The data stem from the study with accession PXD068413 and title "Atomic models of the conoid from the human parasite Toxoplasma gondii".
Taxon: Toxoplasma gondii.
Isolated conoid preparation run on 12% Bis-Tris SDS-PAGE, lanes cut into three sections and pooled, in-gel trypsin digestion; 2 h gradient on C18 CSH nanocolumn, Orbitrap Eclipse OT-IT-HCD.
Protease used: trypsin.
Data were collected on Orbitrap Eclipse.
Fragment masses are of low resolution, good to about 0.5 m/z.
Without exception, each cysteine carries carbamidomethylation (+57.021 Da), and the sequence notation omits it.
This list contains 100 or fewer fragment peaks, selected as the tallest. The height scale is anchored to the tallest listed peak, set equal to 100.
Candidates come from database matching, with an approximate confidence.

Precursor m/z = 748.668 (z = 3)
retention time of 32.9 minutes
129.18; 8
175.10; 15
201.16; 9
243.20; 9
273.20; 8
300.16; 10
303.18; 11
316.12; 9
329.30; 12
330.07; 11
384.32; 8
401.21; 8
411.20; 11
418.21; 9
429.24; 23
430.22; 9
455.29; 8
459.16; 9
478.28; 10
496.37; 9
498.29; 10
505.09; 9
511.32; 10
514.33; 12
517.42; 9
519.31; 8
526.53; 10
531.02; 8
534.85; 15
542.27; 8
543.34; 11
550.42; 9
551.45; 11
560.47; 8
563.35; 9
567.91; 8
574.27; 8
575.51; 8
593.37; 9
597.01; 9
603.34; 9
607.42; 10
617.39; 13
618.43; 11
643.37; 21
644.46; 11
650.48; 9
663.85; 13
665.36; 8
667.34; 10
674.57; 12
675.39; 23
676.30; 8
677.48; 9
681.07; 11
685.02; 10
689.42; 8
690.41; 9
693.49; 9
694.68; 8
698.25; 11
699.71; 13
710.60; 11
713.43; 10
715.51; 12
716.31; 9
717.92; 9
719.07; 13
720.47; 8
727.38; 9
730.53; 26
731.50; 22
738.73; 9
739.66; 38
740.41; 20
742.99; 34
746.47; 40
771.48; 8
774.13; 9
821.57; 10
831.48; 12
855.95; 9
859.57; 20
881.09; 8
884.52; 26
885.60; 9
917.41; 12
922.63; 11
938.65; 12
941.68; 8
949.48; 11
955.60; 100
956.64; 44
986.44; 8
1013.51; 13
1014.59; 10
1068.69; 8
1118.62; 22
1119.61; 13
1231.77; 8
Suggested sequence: RGSSESAAIGSDLEADM[+15.9949]QM[+15.9949]TR
Confidence: 99%
Other candidates: none
Modifications: oxidation on M17 and oxidation on M19 | Bond coverage: 10 of 20 | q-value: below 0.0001 | Protein's organism: Toxoplasma gondii | Measured neutral mass: 2242.982 Da | Residues the ladder does not order: R1-E5, S6-A7, G10-D12, A15-D16, Q18-T20
Ions assigned: 746.47 = b8+, 742.99 = precursor-H2O+++, 884.52 = y7+, 675.39 = b7+, 1118.62 = b12+, 859.57 = b9+, 175.10 = y1+, 1119.61 = b12+ M+1, 1013.51 = y8+, 551.45 = y4+, 681.07 = b14++, 698.25 = y5+, 1014.59 = y8+ M+1, 774.13 = b16++, 885.60 = y7+ M+1, 517.42 = b5+, 693.49 = y12++, 129.18 = a1+, 1231.77 = b13+, 273.20 = a3+, 676.30 = b7+ M+1